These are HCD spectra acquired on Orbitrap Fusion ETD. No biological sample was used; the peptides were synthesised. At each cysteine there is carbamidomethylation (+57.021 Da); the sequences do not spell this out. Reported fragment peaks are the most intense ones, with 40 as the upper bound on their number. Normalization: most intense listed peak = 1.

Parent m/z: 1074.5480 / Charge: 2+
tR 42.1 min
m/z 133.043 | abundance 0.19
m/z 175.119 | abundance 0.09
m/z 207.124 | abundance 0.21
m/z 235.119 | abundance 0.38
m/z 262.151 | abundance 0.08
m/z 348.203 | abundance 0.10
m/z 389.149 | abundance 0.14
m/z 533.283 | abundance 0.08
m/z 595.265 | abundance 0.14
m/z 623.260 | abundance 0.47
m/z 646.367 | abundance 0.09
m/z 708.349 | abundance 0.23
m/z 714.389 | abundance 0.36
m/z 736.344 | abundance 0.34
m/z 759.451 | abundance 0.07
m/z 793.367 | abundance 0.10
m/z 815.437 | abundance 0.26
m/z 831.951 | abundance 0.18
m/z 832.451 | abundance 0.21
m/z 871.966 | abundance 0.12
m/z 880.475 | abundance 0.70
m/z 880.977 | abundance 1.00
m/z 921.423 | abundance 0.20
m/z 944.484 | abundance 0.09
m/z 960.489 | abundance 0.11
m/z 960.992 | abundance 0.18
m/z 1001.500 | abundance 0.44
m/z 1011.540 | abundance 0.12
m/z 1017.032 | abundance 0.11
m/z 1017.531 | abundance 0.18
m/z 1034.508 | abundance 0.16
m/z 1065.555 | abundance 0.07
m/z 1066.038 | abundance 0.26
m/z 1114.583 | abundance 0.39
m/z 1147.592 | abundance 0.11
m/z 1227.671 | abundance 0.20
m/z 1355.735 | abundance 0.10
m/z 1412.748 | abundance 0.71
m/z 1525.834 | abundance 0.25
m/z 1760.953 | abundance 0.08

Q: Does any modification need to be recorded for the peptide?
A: None to report.

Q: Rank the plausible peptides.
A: DLCPHLGQILGETPQNLSR, 99%

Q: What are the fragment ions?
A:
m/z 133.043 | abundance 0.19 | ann immonium C(cam)
m/z 175.119 | abundance 0.09 | ann y(1)
m/z 207.124 | abundance 0.21 | ann PH-CO internal
m/z 235.119 | abundance 0.38 | ann PH internal
m/z 262.151 | abundance 0.08 | ann y(2)
m/z 348.203 | abundance 0.10 | ann PHL internal
m/z 389.149 | abundance 0.14 | ann b(3)
m/z 533.283 | abundance 0.08 | ann PHLGQ internal
m/z 595.265 | abundance 0.14 | ann a(5)
m/z 623.260 | abundance 0.47 | ann b(5)
m/z 646.367 | abundance 0.09 | ann PHLGQI internal
m/z 708.349 | abundance 0.23 | ann a(6)
m/z 714.389 | abundance 0.36 | ann y(6)
m/z 736.344 | abundance 0.34 | ann b(6)
m/z 759.451 | abundance 0.07 | ann unassigned
m/z 793.367 | abundance 0.10 | ann b(7)
m/z 815.437 | abundance 0.26 | ann y(7)
m/z 831.951 | abundance 0.18 | ann y(15)²⁺
m/z 832.451 | abundance 0.21 | ann y(15)²⁺ 13C
m/z 871.966 | abundance 0.12 | ann y(16)-NH3²⁺
m/z 880.475 | abundance 0.70 | ann y(16)²⁺
m/z 880.977 | abundance 1.00 | ann y(16)²⁺ 13C
m/z 921.423 | abundance 0.20 | ann b(8)
m/z 944.484 | abundance 0.09 | ann y(8)
m/z 960.489 | abundance 0.11 | ann y(17)²⁺
m/z 960.992 | abundance 0.18 | ann y(17)²⁺ 13C
m/z 1001.500 | abundance 0.44 | ann y(9)
m/z 1011.540 | abundance 0.12 | ann unassigned
m/z 1017.032 | abundance 0.11 | ann y(18)²⁺
m/z 1017.531 | abundance 0.18 | ann y(18)²⁺ 13C
m/z 1034.508 | abundance 0.16 | ann b(9)
m/z 1065.555 | abundance 0.07 | ann unassigned
m/z 1066.038 | abundance 0.26 | ann prec-NH3²⁺
m/z 1114.583 | abundance 0.39 | ann y(10)
m/z 1147.592 | abundance 0.11 | ann b(10)
m/z 1227.671 | abundance 0.20 | ann y(11)
m/z 1355.735 | abundance 0.10 | ann y(12)
m/z 1412.748 | abundance 0.71 | ann y(13)
m/z 1525.834 | abundance 0.25 | ann y(14)
m/z 1760.953 | abundance 0.08 | ann unassigned

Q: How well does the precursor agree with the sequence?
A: The calculated value is m/z 1074.5469, and the resulting error is +1.0 ppm.